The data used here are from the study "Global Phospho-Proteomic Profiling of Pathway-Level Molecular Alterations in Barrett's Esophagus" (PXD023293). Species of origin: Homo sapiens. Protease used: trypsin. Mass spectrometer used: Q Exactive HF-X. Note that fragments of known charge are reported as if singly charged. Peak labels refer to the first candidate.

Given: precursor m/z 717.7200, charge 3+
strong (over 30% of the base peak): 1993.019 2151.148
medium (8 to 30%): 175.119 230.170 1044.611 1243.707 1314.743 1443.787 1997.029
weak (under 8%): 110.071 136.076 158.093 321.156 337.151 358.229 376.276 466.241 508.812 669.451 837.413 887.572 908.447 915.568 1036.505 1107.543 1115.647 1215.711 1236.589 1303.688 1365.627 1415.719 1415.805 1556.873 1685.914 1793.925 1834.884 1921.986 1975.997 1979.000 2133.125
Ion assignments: [(136.08, "Imm-Y"), (158.09, "y1-NH3"), (175.12, "y1"), (230.17, "intact tag"), (321.16, "y2-NH3"), (358.23, "b1"), (466.24, "y3"), (837.41, "y6"), (887.57, "a4"), (908.45, "y7"), (915.57, "b4"), (1036.51, "y8"), (1044.61, "b5"), (1107.54, "y9"), (1115.65, "b6"), (1215.71, "a7"), (1236.59, "y10"), (1243.71, "b7"), (1314.74, "b8"), (1365.63, "y11"), (1443.79, "b9"), (1556.87, "b10"), (1685.91, "b11"), (1793.93, "y13"), (2151.15, "precursor")]
Peptide: [+229.1629]-QAK[+229.1629]EEAQAEIEQYR 99%
Calculated mass: 2150.1373 Da; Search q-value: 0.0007; Source protein: V-type proton ATPase subunit G 1 (ATP6V1G1, O75348); Protein positions: 35-48; Protein's organism: Homo sapiens; Order not shown by the fragments: A2-K3, Q12-Y13